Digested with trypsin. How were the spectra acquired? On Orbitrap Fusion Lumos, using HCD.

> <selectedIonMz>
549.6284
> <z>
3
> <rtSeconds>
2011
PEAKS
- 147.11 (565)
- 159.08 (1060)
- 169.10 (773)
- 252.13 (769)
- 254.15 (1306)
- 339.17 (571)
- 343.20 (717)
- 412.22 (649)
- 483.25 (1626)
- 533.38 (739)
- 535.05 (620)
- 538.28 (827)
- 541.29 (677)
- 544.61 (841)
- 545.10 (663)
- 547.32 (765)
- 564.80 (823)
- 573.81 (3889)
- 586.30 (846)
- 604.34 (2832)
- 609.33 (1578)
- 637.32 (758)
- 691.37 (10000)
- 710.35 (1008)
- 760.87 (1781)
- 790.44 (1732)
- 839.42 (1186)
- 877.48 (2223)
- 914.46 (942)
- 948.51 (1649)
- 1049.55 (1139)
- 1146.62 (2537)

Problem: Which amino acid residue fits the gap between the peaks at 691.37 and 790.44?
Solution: Between the peaks lies a gap of 99.07, matching valine (V), for which the residue mass is 99.07.

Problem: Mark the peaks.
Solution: 147.11 -> y1 +K | 547.32 -> y4 +SK[GG]A | 604.34 -> y5 +G | 691.37 -> y6 +S | 790.44 -> y7 +V | 877.48 -> y8 +S | 948.51 -> y9 +A | 1049.55 -> y10 +T | 1146.62 -> y11 +P | 573.81 -> y11^2+ | 609.33 -> y12^2+ +A | 159.08 -> b2 +GT | 564.80 -> y11-H2O^2+ | 412.22 -> b5-H2O | 483.25 -> b6-H2O | 839.42 -> b10-H2O | 169.10 -> internal AP | 343.20 -> internal GTLA

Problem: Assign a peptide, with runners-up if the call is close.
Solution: {"GTGTLAPTASVSGSK[GG]AK": 0.99}

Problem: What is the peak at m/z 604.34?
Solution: For m/z 604.34, the assignment is y5: the last 5 residues (GSKAK), charge 1+.

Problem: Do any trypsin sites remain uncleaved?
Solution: None.

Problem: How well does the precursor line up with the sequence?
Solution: Calculated m/z: 549.6284; error: -0.1 ppm.

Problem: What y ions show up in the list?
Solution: y1, y4, y5, y6, y7, y8, y9, y10, y11 and y12.